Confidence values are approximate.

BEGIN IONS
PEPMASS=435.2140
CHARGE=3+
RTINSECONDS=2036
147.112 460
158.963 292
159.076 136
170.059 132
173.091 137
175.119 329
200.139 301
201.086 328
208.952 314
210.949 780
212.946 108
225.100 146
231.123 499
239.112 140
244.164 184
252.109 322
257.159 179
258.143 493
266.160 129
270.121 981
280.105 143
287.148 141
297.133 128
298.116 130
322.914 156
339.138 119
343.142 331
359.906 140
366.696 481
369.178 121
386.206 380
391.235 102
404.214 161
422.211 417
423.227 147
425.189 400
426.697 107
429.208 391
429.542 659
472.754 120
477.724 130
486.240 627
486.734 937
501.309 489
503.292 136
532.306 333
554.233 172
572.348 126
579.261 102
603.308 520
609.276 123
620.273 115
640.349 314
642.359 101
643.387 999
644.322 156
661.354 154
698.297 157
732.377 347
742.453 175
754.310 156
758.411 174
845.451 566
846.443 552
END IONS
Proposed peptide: QWQEAEKEQK
Chance of being right: 0.99
Modified residues: none
Chemical formula: C56H86N16O20
Calculated monoisotopic mass: 1302.6204 Da
Precursor error: -0.2 ppm
Matched intensity: 34%
Bonds covered: 5 of 9
Source protein: Calmodulin regulated spectrin-associated protein family, member 3 (Camsap3, A0A8I6AHT4)
Residues: 949-958
Species: Rattus norvegicus
Observed mass: 1302.620 Da
Peaks accounted for:
147.112: y1
257.159: y2-H2O
258.143: y2-NH3
287.148: a2
297.133: b2-H2O
298.116: b2-NH3
366.696: y6 2+
386.206: y3-H2O
404.214: y3
422.211: y7-H2O 2+
425.189: b3-H2O
429.208: precursor-H2O 3+
486.240: y8-H2O 2+
486.734: y8-NH3 2+
532.306: y4
554.233: b4-H2O
579.261: b9 2+
644.322: y5-NH3
661.354: y5
754.310: b6-H2O

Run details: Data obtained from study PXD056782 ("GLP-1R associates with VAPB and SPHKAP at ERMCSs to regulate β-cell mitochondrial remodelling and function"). The biological material was derived from Rattus norvegicus. Experimental condition: material: beta cell line (insulinoma cells); extract: anti-FLAG co-immunoprecipitate, on-bead tryptic digest. The digestion used trypsin. Instrument and fragmentation method: Q Exactive, HCD.